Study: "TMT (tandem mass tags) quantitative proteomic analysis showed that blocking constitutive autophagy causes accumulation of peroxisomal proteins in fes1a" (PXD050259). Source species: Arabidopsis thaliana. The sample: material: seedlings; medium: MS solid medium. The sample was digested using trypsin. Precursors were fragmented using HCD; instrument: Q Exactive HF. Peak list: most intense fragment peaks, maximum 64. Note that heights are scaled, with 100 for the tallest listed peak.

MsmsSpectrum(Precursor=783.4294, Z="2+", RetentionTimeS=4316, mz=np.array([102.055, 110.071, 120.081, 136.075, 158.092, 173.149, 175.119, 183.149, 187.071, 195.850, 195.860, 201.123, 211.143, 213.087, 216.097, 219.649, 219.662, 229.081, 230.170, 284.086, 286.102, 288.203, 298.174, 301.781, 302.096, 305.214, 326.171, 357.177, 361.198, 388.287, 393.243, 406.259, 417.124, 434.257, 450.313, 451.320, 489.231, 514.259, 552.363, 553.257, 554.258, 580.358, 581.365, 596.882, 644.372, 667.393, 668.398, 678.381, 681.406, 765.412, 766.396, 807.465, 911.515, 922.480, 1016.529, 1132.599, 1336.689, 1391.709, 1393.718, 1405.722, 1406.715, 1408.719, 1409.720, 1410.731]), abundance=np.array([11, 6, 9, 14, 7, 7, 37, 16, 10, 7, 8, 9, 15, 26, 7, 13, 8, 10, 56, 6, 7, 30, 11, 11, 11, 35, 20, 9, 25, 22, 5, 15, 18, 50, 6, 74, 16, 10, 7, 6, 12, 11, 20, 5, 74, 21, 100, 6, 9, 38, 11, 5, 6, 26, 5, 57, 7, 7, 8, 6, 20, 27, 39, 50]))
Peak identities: 102.06 -> E immonium, 136.08 -> Y immonium, 158.09 -> y1-NH3, 175.12 -> y1, 288.20 -> y2, 305.21 -> cleaved tag, 357.18 -> int. INE, 406.26 -> a1, 434.26 -> b1, 489.23 -> int. PLYD, 514.26 -> y4-NH3, 644.37 -> y5, 922.48 -> b5, 1132.60 -> y9
Suggested sequence: [+304.2071]-EPLYDINELR, 99%
Mods: a TMTpro tag on the N-terminus; Elemental formula: C64[13C]7H113N15[15N]2O22; Calculated mass: 1564.8422 Da; Error: +1.3 ppm; Intensity explained: 31%; Neutral mass: 1564.844 Da; Order not shown by the fragments: P2-D5, I6-E8